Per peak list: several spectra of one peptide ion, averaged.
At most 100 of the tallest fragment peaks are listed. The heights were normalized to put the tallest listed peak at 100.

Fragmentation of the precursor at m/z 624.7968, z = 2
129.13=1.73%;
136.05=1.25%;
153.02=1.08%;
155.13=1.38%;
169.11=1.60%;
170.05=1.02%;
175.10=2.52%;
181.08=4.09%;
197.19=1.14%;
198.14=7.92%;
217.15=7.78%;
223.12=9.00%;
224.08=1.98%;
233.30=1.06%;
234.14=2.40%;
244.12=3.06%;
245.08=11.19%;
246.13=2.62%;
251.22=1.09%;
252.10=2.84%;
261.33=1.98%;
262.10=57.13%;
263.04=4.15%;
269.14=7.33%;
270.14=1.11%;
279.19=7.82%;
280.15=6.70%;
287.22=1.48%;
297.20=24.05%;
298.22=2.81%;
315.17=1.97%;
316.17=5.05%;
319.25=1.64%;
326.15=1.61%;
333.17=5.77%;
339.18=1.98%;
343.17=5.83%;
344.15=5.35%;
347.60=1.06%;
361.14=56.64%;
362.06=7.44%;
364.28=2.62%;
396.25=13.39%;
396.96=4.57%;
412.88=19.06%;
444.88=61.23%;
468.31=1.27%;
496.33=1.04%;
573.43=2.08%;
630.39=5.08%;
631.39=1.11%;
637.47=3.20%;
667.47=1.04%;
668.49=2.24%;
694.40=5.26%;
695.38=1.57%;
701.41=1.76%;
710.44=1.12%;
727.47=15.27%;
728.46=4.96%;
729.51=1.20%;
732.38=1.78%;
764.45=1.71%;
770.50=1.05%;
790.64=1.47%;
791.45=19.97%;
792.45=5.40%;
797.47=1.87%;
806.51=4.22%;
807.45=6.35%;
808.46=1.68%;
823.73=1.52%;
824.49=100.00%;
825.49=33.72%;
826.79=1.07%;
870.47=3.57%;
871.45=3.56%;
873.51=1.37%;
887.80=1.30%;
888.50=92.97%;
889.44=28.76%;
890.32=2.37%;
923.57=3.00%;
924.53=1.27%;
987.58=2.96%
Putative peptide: M[Oxidation]NVPPGPFM[Oxidation]AR
Posterior probability: 0.99
Theoretical neutral mass: 1247.5791 Da | Intensity explained: 52% | Bond coverage: 6 of 10
Peak assignments: y(1) = 175.10 | y(5) = 637.47 | y(6) = 694.40 | y(7) = 791.45 | y(7)²⁺ = 396.25 | y(8) = 888.50 | y(8)²⁺ = 444.88 | y(9) = 987.58 | b(2) = 262.10 | b(3) = 361.14 | y(8)-H2O = 870.47 | b(2)-H2O = 244.12 | b(2)-NH3 = 245.08 | b(3)-H2O = 343.17 | a(2) = 234.14 | a(3) = 333.17 | b(3) 13C = 362.06 | y(6) 13C = 695.38 | y(7) 13C = 792.45 | y(8) 13C = 889.44

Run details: Sample from Zea mays. The fragmentation method was HCD. Fragment tolerance: 0.5 m/z.